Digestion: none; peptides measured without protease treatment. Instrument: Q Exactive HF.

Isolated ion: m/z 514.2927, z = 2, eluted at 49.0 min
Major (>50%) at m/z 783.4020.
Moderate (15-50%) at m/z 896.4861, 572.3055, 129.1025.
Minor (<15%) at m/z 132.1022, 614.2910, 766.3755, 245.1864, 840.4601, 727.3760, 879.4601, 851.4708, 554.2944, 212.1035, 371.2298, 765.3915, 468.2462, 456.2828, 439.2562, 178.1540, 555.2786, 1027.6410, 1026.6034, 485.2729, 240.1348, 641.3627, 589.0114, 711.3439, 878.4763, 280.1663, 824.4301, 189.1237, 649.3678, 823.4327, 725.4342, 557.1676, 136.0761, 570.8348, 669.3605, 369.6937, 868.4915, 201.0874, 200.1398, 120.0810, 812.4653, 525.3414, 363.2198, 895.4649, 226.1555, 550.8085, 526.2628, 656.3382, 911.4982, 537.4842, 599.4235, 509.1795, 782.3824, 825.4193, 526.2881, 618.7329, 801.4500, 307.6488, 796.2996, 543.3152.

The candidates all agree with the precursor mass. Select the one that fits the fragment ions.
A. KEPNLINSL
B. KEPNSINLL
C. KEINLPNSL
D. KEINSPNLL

Result: D, KEINSPNLL. Number of matched b and y ions: 2 for A, 5 for B, 5 for C and 10 for D.

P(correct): 99%
Interpreted peaks: 132.1022 -> y1 | 212.1035 -> PN internal | 240.1348 -> b2-H2O | 245.1864 -> y2 | 371.2298 -> b3 | 439.2562 -> y4-NH3 | 456.2828 -> y4 | 468.2462 -> b4-NH3 | 485.2729 -> b4 | 526.2881 -> y5-NH3 | 543.3152 -> y5 | 554.2944 -> b5-H2O | 555.2786 -> b5-NH3 | 572.3055 -> b5 | 641.3627 -> a6 | 669.3605 -> b6 | 765.3915 -> b7-H2O | 766.3755 -> b7-NH3 | 783.4020 -> b7 | 868.4915 -> a8 | 878.4763 -> b8-H2O | 879.4601 -> b8-NH3 | 896.4861 -> b8